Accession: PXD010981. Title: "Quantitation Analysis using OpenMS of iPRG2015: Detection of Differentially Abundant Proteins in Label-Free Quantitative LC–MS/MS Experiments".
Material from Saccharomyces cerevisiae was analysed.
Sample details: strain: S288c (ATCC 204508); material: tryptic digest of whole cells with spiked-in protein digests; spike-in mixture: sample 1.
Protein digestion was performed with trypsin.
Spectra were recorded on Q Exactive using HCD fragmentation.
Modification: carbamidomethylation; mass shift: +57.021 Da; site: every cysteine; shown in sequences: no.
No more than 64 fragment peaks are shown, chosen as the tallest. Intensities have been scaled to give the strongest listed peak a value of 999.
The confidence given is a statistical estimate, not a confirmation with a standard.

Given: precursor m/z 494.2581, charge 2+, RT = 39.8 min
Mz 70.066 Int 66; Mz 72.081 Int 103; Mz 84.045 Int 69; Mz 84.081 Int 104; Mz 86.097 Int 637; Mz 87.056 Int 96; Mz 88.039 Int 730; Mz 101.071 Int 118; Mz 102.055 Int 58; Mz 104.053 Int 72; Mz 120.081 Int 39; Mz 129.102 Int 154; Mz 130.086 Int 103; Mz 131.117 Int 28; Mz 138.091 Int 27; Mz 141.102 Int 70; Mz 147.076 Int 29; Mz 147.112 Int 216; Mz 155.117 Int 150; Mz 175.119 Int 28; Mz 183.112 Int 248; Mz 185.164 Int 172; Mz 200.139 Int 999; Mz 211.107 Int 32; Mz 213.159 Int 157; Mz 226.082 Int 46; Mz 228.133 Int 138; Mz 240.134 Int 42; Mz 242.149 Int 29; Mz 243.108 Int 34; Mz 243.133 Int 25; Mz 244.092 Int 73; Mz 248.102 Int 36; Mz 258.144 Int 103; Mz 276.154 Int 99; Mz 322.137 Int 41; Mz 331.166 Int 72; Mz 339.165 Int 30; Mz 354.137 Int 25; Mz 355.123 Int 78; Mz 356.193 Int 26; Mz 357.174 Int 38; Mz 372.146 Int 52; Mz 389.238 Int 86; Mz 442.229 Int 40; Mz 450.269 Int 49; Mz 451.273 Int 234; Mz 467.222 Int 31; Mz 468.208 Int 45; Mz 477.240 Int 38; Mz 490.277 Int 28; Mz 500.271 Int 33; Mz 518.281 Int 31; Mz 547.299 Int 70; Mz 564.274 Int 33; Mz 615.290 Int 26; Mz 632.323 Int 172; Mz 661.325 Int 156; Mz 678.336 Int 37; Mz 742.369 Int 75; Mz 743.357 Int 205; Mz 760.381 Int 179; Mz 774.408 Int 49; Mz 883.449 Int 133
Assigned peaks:
y1+	147.112
y2+	276.154
y3+	389.238
y4+	518.281
y5+	632.323
y6+	760.381
b2+	228.133
b3+	356.193
y1-H2O+	129.102
y1-NH3+	130.086
y2-H2O+	258.144
y4-H2O+	500.271
y6-H2O+	742.369
y6-NH3+	743.357
b2-NH3+	211.107
b3-NH3+	339.165
a1+	87.056
a2+	200.139
internal NE-H2O	226.082
internal LQ	242.149
internal QN	243.108
internal EL	243.133
internal NE	244.092
internal NEL	357.174
imm E-H2O	84.045
imm K-NH3	84.081
imm L/I	86.097
imm Q	101.071
imm E	102.055
What it could be: {"NLQNELEK": "99%"}
Modifications: none | Monoisotopic mass: 986.5033 Da | Mass error: -1.6 ppm | Share of listed intensity explained: 55% | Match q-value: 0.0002 | Protein match: Reticulon-like protein 1 (RTN1, Q04947) | Location: 285-292 | Protein's organism: Saccharomyces cerevisiae